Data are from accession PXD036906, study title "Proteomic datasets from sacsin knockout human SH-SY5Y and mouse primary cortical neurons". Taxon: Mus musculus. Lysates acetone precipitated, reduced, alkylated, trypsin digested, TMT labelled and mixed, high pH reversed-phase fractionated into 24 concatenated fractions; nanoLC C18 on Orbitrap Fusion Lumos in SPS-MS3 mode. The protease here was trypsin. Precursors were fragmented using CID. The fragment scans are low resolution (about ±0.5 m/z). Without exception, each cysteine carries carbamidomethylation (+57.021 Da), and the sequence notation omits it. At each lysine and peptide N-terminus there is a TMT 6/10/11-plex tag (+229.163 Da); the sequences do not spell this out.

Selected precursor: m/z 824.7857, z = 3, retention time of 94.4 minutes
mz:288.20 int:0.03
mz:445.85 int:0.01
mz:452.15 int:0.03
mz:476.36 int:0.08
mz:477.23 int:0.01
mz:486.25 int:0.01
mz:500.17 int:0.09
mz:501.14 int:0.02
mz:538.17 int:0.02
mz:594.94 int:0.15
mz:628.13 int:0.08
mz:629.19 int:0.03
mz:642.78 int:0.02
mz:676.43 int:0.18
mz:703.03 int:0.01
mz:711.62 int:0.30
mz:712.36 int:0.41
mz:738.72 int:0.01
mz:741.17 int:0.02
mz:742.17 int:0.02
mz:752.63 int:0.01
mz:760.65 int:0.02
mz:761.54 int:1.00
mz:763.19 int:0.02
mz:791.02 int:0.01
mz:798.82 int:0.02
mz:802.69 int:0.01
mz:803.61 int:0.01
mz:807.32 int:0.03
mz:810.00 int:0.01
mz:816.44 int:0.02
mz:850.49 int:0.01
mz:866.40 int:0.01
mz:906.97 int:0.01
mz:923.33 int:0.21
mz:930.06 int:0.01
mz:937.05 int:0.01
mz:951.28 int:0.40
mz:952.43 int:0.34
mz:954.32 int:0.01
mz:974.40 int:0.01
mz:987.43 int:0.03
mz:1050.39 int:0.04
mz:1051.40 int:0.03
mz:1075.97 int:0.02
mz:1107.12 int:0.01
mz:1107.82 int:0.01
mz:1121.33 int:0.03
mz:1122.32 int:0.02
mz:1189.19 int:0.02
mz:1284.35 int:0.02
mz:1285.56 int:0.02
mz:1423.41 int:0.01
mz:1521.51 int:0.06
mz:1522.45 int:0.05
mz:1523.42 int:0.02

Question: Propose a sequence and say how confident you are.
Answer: TQCSLAGQLYAVPLIQPDLR [0.99]

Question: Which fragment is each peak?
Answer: 288.20 -> y(2) | 476.36 -> y(8)++ | 500.17 -> y(4) | 501.14 -> y(4) isotope | 594.94 -> b(9)++ | 628.13 -> y(5) | 629.19 -> y(5) isotope | 676.43 -> b(10)++ | 712.36 -> b(11)++ | 741.17 -> y(6) | 761.54 -> b(12)++ | 923.33 -> b(15)++ | 951.28 -> y(8) | 987.43 -> b(16)++ | 1050.39 -> y(9) | 1121.33 -> y(10) | 1122.32 -> y(10) isotope | 1521.51 -> b(12) | 1522.45 -> b(12) isotope

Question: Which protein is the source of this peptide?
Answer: WASH complex subunit 1 (Washc1, Q8VDD8), residues 6 to 25.

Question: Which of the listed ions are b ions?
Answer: b9, b10, b11, b12, b15 and b16.